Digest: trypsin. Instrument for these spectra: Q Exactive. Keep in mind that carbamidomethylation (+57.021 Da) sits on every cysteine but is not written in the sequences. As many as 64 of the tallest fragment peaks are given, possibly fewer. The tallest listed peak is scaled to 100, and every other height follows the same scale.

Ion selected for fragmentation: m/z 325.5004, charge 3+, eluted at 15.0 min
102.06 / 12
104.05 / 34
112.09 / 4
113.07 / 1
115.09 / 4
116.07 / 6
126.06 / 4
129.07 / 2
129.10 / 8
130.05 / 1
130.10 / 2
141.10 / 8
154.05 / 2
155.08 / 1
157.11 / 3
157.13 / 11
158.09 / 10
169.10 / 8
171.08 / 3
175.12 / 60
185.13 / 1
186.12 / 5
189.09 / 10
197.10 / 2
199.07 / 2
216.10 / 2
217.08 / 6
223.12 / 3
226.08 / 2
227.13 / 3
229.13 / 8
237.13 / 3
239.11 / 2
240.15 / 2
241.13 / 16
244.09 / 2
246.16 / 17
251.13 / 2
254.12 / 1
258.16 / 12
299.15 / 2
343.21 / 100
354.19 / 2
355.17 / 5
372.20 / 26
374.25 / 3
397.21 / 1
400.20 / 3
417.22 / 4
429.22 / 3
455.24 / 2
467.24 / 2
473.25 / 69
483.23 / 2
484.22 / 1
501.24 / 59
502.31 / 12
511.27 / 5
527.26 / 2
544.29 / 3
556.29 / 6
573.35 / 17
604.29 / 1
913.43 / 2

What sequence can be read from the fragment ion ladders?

Neutral precursor mass: 973.479 Da, from m/z 325.5004 at charge 3+.

y series, read from the C-terminus, starting from water plus a proton (19.018):
y1 175.12: +156.10 = R
y2 246.16: +71.04 = A
y3 343.21: +97.05 = P
From the final y ion to the full peptide (MH+): 631.28 = an unresolved gap

Starting from a proton (1.007), the b series reads from the N-terminus:
b2 258.16: +257.15 = perhaps E + K, or R + T (order unknown)
b3 372.20: +114.04 = N
b4 501.24: +129.04 = E

Joining the ladders at b 501.24 and y 343.21: 131.04 = M

Together the steps give {257.15}NEMPAR, with each open stretch written as its mass.

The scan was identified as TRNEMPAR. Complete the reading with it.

257.15 Da is TR, whose residues add up to 257.149.
Its calculated mass is 973.476 Da, and the precursor gives 973.479.

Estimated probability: 0.99
Peaks accounted for: 175.12 y1 | 246.16 y2 | 343.21 y3 | 258.16 b2 | 372.20 b3 | 501.24 b4 | 251.13 b4++ | 157.11 y1-H2O | 158.09 y1-NH3 | 229.13 y2-NH3 | 240.15 b2-H2O | 241.13 b2-NH3 | 354.19 b3-H2O | 355.17 b3-NH3 | 483.23 b4-H2O | 484.22 b4-NH3 | 473.25 a4 | 141.10 int PA-CO | 169.10 int PA | 216.10 int NE-CO | 226.08 int NE-H2O | 244.09 int NE | 400.20 int RNE | 102.06 immonium E | 104.05 immonium M | 112.09 immonium R-NH3